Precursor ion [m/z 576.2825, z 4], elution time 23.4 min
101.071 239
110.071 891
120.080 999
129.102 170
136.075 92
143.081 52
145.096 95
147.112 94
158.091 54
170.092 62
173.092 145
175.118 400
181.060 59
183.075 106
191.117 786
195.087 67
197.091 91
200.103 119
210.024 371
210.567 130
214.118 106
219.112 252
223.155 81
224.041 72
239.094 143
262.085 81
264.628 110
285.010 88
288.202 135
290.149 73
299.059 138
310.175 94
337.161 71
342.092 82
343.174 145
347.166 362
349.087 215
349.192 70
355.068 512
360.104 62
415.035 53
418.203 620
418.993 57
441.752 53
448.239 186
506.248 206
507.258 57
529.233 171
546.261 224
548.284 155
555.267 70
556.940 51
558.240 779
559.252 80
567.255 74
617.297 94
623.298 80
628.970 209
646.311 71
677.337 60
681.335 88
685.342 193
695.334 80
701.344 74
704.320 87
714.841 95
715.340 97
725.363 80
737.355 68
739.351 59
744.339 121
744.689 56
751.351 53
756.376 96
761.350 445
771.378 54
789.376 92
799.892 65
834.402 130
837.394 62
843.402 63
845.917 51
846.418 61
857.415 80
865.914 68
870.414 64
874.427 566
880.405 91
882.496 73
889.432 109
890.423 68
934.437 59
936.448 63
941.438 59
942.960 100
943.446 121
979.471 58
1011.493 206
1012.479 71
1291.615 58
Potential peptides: {"AFAQHGLTDNVHHIGSAQAGDR": "99%"}
Formula: C97H148N34O32 | Calculated mass: 2301.0999 Da | Precursor mass error: +0.4 ppm | Explained intensity: 58% | Backbone bonds with an ion: 16 of 21 | Precursor neutral mass: 2301.101 Da | Order taken from the database: A1-F2, T8-D9, N10-H12, G20-D21
Fragment assignments: 101.071 (Q immonium), 110.071 (H immonium), 120.080 (F immonium), 158.091 (y1-NH3+), 175.118 (y1+), 191.117 (a2+), 195.087 (internal HG), 200.103 (internal AQ), 214.118 (internal NV), 219.112 (b2+), 264.628 (y5-H2O++), 290.149 (b3+), 337.161 (internal AQH), 347.166 (y3+), 418.203 (b4+), 506.248 (y10++), 529.233 (y5-NH3+), 546.261 (y5+), 555.267 (b5+), 617.297 (y6+), 628.970 (b18+++), 646.311 (b12++), 681.335 (y13++), 695.334 (y20+++), 704.320 (y7+), 714.841 (b13++), 715.340 (b13++ iso1), 725.363 (b7+), 761.350 (y8+), 771.378 (b14++), 789.376 (y15++), 799.892 (b15++), 834.402 (b16-H2O++), 837.394 (y16-NH3++), 843.402 (b16++), 845.917 (y16++), 846.418 (y16++ iso1), 857.415 (y9-NH3+), 865.914 (y17-NH3++), 870.414 (b17-NH3++), 874.427 (y9+), 934.437 (b18-NH3++), 941.438 (b9+), 942.960 (b18++), 1011.493 (y10+), 1291.615 (b12+)

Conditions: Proteolysis was carried out with trypsin. Spectra were acquired on Q Exactive HF.